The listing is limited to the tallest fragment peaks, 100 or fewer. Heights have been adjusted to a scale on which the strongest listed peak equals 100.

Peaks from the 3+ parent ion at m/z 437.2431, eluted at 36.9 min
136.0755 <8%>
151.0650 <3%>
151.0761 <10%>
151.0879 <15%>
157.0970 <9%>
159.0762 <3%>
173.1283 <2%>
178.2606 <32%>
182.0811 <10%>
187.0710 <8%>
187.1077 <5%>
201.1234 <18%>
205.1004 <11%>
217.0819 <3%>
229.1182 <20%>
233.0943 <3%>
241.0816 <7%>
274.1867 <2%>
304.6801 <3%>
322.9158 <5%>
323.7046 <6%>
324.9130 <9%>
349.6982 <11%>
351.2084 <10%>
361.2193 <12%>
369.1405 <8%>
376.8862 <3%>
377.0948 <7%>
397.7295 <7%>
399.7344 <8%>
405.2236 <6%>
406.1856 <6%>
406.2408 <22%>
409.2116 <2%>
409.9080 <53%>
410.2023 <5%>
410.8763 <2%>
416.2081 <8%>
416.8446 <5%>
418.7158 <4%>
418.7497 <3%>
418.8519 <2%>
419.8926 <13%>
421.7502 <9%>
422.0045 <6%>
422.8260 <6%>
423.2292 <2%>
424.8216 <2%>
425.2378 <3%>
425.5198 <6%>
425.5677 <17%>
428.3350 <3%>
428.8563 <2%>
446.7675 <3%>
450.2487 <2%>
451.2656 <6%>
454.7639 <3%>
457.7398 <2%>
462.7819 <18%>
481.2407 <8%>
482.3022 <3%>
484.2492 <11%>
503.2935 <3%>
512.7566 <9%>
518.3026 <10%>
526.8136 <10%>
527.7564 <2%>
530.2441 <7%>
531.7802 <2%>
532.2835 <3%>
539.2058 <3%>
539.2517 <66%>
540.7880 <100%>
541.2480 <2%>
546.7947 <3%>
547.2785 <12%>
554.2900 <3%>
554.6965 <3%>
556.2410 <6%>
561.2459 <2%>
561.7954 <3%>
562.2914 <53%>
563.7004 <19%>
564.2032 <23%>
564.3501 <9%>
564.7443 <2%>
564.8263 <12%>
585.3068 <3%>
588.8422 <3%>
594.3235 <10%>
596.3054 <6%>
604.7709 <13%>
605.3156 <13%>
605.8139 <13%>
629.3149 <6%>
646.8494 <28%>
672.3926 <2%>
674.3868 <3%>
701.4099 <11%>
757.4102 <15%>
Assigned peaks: [(182.0811, "y1 +Y"), (585.3068, "y4 +KKM[Oxidation]"), (349.6982, "y5 2+ +L"), (406.2408, "y6 2+ +L"), (462.7819, "y7 2+ +L"), (526.8136, "y8 2+ +Q"), (564.8263, "b9 2+"), (397.7295, "y6-NH3 2+"), (518.3026, "y8-NH3 2+"), (241.0816, "b2-NH3"), (369.1405, "b3-NH3"), (481.2407, "b4-H2O"), (594.3235, "b5-H2O"), (418.7497, "b7-NH3 2+"), (482.3022, "b8-H2O 2+"), (136.0755, "imm Y")]
Best match: QEQLLLKKM[Oxidation]Y
How sure: 90%
Molecular formula: C59H100N14O17S
Mass error: -2.8 ppm
Explained intensity: 15%
From protein: Signal transducer and activator of transcription 1-alpha/beta (STAT1, P42224)
Residues: 194-203
Precursor neutral mass: 1308.707 Da
Stretches of unproven order: Q1-E2, K7-M9

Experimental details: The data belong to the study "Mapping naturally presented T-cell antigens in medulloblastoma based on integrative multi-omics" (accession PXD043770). The analysed material came from Homo sapiens. Experimental condition: material: brain tumor tissue; clinical group: medulloblastoma; extract: HLA class I immunoprecipitation (W6/32). Enzyme: none (no digestion step). Spectra from Orbitrap Fusion Lumos, fragmentation method CID.